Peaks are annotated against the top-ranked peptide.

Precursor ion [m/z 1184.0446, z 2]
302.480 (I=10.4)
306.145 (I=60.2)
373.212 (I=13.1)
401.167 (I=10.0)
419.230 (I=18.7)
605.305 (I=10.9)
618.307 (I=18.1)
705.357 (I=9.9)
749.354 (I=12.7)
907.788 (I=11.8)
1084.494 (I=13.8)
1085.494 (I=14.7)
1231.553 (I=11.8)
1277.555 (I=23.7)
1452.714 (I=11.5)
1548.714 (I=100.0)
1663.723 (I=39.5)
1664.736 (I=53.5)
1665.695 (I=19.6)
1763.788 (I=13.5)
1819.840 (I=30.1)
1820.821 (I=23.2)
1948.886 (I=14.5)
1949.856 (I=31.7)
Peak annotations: 373.21 y3 +PEK, 618.31 y6 +GTS, 749.35 y7 +M, 1084.49 y10 +ATY, 1231.55 y11 +F, 1548.71 y14 +PGY, 1663.72 y15 +D, 1819.84 y17 +GV, 1948.89 y18 +E, 306.15 b3 +SFA, 419.23 b4 +I, 605.31 b6 +EG, 401.17 internal-EGVD, 1085.49 y10 M+1, 1664.74 y15 M+1
First choice: SFAIEGVDPGYFATYMGTSPEK
Est. probability: 99%
Lower-ranked matches: none found
Mods: none
Molecular formula: C108H155N23O35S
Intensity explained: 73%
Bond coverage: 11 of 21
From protein: Peptidase, M16 (Pitrilysin) family (MXAN_1141, Q1DD72)
Protein's organism: Myxococcus xanthus
Measured neutral mass: 2366.075 Da
Peptide ends: one end was not made by the enzyme

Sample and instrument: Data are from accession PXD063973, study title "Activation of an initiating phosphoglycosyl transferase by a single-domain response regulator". Biological source: Myxococcus xanthus DK 1622. Sample conditions: strain: DK1622 background; material: cells. Digested with trypsin. Spectra were recorded on Orbitrap Exploris 480 using HCD fragmentation.